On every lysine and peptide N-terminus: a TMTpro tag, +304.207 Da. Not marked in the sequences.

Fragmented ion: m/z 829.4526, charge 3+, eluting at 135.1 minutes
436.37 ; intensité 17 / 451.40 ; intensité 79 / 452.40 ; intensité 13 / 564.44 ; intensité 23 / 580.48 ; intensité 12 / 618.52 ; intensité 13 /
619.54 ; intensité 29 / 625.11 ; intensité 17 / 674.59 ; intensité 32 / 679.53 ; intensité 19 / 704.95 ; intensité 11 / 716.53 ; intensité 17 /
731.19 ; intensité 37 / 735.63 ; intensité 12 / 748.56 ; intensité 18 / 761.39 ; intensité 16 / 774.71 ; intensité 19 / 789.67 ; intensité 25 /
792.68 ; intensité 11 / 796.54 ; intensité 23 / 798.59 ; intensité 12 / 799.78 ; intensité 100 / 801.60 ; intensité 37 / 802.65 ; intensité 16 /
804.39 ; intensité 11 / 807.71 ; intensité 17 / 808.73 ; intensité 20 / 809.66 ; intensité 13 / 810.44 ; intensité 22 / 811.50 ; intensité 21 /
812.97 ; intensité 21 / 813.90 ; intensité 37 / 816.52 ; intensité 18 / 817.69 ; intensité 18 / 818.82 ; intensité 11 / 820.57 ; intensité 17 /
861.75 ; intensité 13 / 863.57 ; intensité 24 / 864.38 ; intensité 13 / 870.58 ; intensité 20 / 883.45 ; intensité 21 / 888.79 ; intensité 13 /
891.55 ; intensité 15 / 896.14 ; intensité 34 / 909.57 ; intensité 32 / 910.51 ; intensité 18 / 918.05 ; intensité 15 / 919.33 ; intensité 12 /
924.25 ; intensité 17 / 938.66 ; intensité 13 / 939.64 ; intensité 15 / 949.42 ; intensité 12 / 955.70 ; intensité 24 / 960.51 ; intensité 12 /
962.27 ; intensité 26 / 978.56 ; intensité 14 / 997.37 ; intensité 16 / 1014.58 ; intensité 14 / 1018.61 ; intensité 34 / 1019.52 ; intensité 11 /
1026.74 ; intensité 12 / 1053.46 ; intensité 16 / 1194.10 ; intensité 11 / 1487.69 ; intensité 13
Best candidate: MPGGYVPEIVISEMDIK
Est. probability: 99%
PTMs: only the fixed ones
Calculated mass: 2485.3458 Da
Precursor mass error: -3.9 ppm
Bonds covered: 10 of 16
Organism: Homo sapiens
Order not shown by the fragments: P2-G3, G4-V6, P7-I9, E13-M14
Explained peaks:
451.40  y1
564.44  y2
679.53  y3
939.64  y5
789.67  y11++
949.42  y14++
436.37  b1
909.57  b6
625.11  b9++
674.59  b10++
731.19  b11++
774.71  b12++
962.27  b15++
1018.61  b16++
891.55  b6-H2O
978.56  a7
810.44  b5 or y4
452.40  y1 13C
910.51  b6 13C

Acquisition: The specimen is from Homo sapiens. HEK293T cells were subjected to Torin1 treatment or withdrawal of single amino acids, and newly synthesized proteins were labelled with azidohomoalanine, enriched on streptavidin and quantified by TMTpro 16plex. Sample conditions: strain: HEK293T; material: cultured cells; extract: AHA-labelled newly synthesized proteins, streptavidin enrichment. Proteolysis was carried out with trypsin. For these measurements the instrument was Orbitrap Fusion Lumos and fragmentation was done by CID. Low-resolution MS/MS; allow 0.5 m/z on fragment masses.